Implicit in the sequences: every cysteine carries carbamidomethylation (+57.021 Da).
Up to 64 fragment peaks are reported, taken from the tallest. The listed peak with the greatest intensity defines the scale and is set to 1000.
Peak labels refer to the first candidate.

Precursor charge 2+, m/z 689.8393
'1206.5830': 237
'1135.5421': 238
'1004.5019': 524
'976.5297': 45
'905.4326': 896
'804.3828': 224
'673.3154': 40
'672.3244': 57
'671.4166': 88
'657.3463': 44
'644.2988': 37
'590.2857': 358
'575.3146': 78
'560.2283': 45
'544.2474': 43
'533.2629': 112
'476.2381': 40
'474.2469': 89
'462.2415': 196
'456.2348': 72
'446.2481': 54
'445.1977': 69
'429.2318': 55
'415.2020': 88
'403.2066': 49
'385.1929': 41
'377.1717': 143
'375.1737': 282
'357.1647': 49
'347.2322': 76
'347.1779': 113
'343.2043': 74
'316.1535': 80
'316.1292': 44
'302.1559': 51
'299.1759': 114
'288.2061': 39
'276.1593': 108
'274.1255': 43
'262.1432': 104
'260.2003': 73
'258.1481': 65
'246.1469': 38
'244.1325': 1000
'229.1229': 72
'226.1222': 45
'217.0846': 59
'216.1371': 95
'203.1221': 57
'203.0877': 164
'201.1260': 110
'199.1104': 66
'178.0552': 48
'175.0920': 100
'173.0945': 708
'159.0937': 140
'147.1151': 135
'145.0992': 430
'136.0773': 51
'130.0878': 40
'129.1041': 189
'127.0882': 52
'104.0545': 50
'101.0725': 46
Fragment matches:
147.1151	y1
262.1432	y2
377.1717	y3
476.2381	y4
533.2629	y5
590.2857	y6
804.3828	y8
905.4326	y9
1004.5019	y10
1135.5421	y11
1206.5830	y12
173.0945	b2
244.1325	b3
375.1737	b4
474.2469	b5
129.1041	y1-H2O
130.0878	y1-NH3
672.3244	y7-NH3
226.1222	b3-H2O
357.1647	b4-H2O
456.2348	b5-H2O
145.0992	a2
216.1371	a3
347.1779	a4
446.2481	a5
175.0920	int(AM-CO)
201.1260	int(VT)
203.0877	int(AM)
217.0846	int(TD)
274.1255	int(AAM)
302.1559	int(AMV)
316.1535	int(VTD)
403.2066	int(AMVT)
104.0545	immonium M
Proposed peptide: TAAMVTDVGGVDDK
ID confidence: 0.99
Formula: C56H95N15O23S
Theoretical neutral mass: 1377.6446 Da
Intensity explained: 77%
Cleavages seen: 11 of 13
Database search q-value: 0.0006
Neutral mass: 1377.664 Da
Stretches of unproven order: T1-A2, D7-V8

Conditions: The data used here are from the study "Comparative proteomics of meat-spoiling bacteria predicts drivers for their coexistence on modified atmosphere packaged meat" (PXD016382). Experimental condition: material: bacterial cells; medium: meat simulation medium; time: exponential growth phase. Proteins were proteolysed with trypsin. The instrument in this experiment was Q Exactive HF-X; ions were fragmented by HCD.